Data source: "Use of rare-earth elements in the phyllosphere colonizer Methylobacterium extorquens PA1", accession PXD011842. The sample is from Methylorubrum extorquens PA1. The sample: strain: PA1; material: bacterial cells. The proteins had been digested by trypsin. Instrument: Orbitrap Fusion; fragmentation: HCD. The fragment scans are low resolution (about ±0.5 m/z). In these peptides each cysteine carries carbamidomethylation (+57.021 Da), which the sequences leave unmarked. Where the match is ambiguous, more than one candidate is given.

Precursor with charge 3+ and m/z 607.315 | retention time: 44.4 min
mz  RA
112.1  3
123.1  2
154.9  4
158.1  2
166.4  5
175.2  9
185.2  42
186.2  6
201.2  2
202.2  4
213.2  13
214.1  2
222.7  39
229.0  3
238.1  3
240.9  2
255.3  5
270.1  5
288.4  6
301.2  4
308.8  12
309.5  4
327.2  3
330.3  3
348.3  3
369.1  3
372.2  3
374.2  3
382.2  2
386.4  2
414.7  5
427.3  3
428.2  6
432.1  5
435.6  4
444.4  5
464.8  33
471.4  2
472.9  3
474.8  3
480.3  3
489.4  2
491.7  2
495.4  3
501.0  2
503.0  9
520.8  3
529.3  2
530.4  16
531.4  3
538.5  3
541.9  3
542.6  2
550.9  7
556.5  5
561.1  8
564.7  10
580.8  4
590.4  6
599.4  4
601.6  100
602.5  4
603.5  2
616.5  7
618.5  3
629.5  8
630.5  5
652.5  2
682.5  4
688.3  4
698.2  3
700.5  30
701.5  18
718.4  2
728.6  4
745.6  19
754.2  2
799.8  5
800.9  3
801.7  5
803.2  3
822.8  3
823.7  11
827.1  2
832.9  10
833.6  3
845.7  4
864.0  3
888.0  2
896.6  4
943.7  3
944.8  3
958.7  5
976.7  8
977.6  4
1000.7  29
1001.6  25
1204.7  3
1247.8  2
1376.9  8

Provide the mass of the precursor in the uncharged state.
By the relation M = (m/z − 1.00728) × 3, M is 1818.923 Da.

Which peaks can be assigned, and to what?
y1: 175.2
y3: 444.4
y3²⁺: 222.7
y5: 616.5
y5²⁺: 308.8
y9²⁺: 561.1
y10²⁺: 618.5
y11³⁺: 464.8
y12²⁺: 754.2
y14³⁺: 564.7
b2: 201.2
b6: 700.5
b8: 976.7
b9²⁺: 538.5
b10: 1204.7
b14²⁺: 823.7
y6 or b13²⁺: 745.6
p-H2O³⁺: 601.6
b6 isotope: 701.5
b8 isotope: 977.6

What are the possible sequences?
1. EAIDRDYIVEGDLRR | 99%